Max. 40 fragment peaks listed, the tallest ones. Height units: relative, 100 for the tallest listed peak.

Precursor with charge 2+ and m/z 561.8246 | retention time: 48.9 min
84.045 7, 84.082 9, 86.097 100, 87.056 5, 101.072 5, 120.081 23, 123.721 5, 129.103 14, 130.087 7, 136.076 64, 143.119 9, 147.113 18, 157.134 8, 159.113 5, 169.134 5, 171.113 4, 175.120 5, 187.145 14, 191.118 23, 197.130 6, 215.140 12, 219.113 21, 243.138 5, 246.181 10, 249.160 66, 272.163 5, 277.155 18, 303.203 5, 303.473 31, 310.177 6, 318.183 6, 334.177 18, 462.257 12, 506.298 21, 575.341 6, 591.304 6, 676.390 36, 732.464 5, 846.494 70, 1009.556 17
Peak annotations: [(147.113, "y1 +K"), (246.181, "y2 +V"), (462.257, "y4 +SE"), (575.341, "y5 +I"), (676.390, "y6 +T"), (846.494, "y8 +GI"), (1009.556, "y9 +Y"), (277.155, "b2 +LY"), (334.177, "b3 +G"), (129.103, "y1-H2O"), (130.087, "y1-NH3"), (249.160, "a2"), (143.119, "internal GI-CO"), (171.113, "internal GI"), (187.145, "internal IT-CO"), (197.130, "internal IT-H2O"), (215.140, "internal IT"), (272.163, "internal GIT"), (84.045, "immonium E-H2O"), (84.082, "immonium K-NH3"), (86.097, "immonium L/I"), (136.076, "immonium Y")]
Putative peptide: LYGITISEVK
Assignment confidence: 0.99
PTMs: none
Intensity explained: 73%
Backbone bonds with an ion: 8 of 9
Species: Drosophila melanogaster

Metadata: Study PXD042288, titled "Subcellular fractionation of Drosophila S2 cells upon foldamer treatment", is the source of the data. The sample was obtained from Drosophila melanogaster. Experimental condition: material: cultured cells; medium: Schneider's Drosophila medium; time: 48 h. enzyme=trypsin. The peptide ions were fragmented by HCD; the mass spectrometer was Q Exactive HF.